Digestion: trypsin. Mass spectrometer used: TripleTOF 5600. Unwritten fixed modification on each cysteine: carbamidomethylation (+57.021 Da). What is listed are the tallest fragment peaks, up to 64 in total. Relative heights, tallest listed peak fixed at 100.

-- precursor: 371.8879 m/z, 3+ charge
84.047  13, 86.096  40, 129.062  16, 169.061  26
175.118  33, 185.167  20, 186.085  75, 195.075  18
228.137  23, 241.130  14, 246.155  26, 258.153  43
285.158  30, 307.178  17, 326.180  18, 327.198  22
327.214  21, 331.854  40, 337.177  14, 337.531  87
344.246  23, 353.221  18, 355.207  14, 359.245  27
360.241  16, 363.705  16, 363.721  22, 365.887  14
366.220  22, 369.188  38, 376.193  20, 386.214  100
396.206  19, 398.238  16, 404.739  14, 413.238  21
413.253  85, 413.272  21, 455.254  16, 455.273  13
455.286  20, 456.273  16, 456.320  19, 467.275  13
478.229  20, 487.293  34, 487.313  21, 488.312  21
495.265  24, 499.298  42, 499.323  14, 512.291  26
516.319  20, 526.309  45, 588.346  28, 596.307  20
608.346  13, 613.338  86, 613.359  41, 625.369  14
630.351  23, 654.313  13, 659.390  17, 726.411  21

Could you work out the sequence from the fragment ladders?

Precursor: m/z 371.8879; charge: 3+; neutral mass: 1112.642 Da.

Start at 19.018 (water plus a proton) and follow the y series from the C-terminus:
y1 175.118: +156.100 = R
y2 246.155: +71.037 = A
y3 359.245: +113.090 = L/I
y4 487.293: +128.048 = Q
y5 588.346: +101.053 = T
y6 659.390: +71.044 = A
End of the y ladder to MH+: 454.26 = a gap (residues unknown)

b series, N-terminal end first, starting from the mass of a proton (1.007):
b 327.214: +326.207 = a gap (residues unknown)
b 455.273: +128.059 = Q
b 526.309: +71.036 = A

What the steps support is [326.207]QATQLAR; they leave the rest open. I and L are not distinguished.

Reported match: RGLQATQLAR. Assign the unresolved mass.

326.207 = RGL (calculated 326.207)
The whole peptide comes to 1112.641 Da, against 1112.642 measured.

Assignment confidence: very strong
Annotated peaks: immonium L/I = 86.096 | y1 = 175.118 | b4++ = 228.137 | y2 = 246.155 | b3 = 327.214 | y3 = 359.245 | precursor-H2O+++ = 365.887 | b4 = 455.273 | y4 = 487.293 | b5 = 526.309 | y5 = 588.346 | y6 = 659.390